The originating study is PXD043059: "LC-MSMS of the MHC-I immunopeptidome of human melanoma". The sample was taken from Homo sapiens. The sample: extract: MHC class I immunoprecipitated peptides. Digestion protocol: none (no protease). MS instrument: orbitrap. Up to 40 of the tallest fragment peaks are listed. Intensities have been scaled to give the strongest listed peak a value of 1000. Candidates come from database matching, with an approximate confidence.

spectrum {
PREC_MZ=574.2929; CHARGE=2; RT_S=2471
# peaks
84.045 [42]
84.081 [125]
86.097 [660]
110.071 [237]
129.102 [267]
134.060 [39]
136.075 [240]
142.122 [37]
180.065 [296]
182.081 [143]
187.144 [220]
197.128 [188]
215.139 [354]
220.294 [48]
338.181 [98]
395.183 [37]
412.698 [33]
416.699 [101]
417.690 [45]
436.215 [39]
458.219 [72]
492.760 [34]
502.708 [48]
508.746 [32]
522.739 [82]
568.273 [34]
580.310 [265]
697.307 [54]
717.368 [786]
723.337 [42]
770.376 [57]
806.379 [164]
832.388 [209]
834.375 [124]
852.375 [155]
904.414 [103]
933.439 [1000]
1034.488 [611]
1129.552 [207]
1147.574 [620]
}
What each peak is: Imm-E-18 (84.045); Imm-L/I (86.097); Imm-H (110.071); Imm-Y (136.075); y(1) (182.081); a(2) (187.144); b(2)-18 (197.128); b(2) (215.139); y(2) (338.181); y(6)^2 (416.699); y(7)-18^2 (458.219); y(8)-18^2 (508.746); b(5) (568.273); y(4) (580.310); y(5) (717.368); y(6) (832.388); y(7) (933.439); y(8) (1034.488); precursor (1147.574)
ID: LTTDHIERY, 99%
Calculated monoisotopic mass: 1146.5669 Da; Error: +3.8 ppm; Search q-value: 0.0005; Measured neutral mass: 1146.571 Da; Residues the ladder does not order: I6-E7